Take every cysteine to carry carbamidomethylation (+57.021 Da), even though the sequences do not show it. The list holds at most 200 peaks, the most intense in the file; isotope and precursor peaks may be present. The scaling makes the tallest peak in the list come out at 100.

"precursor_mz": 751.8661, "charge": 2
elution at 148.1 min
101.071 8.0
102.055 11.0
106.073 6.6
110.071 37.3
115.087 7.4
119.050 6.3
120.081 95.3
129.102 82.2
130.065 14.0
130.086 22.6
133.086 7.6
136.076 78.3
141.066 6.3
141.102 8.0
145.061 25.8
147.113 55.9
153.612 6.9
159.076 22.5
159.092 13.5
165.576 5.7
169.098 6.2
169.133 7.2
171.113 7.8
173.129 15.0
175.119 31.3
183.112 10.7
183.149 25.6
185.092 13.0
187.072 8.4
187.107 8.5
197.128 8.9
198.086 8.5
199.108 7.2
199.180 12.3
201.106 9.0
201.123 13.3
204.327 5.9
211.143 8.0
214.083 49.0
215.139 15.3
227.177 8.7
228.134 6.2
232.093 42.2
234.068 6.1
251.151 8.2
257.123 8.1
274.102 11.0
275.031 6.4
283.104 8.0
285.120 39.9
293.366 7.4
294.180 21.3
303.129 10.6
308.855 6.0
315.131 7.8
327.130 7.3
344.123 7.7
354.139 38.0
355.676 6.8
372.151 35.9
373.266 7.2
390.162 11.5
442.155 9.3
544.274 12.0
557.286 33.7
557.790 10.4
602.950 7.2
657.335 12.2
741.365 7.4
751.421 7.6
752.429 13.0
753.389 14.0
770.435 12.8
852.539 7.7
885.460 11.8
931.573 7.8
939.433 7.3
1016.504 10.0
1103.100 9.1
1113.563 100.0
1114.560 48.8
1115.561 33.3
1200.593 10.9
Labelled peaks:
* 147.113 = y1
* 294.180 = y2
* 544.274 = y4
* 770.435 = y6
* 885.460 = y7
* 1016.504 = y8
* 1113.563 = y9
* 557.286 = y9++
* 1200.593 = y10
* 145.061 = b2
* 232.093 = b3
* 303.129 = b4
* 390.162 = b5
* 129.102 = y1-H2O
* 130.086 = y1-NH3
* 214.083 = b3-H2O
* 285.120 = b4-H2O
* 372.151 = b5-H2O
* 141.066 = int SA-H2O
* 159.076 = int SA
* 173.129 = int LS-CO
* 183.112 = int LS-H2O
* 185.092 = int SP
* 199.180 = int LL-CO
* 201.123 = int LS
* 227.177 = int LL
* 120.081 = F immonium
* 136.076 = Y immonium
* 557.790 = y9++ isotope
* 1114.560 = y9 isotope
* 1115.561 = y9 2nd isotope
Candidates:
- SGSASPMDLLSYFK (almost certain, 99%)
PTMs: none | Molecular formula: C67H103N15O22S | Monoisotopic mass: 1501.7123 Da | Precursor mass error: +3.6 ppm | Intensity explained: 64% | Bonds covered: 10 of 13 | Precursor neutral mass: 1501.718 Da | Order taken from the database: S1-G2, S11-Y12

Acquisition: The sample was obtained from Homo sapiens. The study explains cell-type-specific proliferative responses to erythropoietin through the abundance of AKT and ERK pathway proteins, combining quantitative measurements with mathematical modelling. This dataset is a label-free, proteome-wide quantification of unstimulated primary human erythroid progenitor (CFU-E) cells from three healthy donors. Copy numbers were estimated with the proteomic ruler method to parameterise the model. Protease for the digest: trypsin. MS2 fragmentation method: HCD.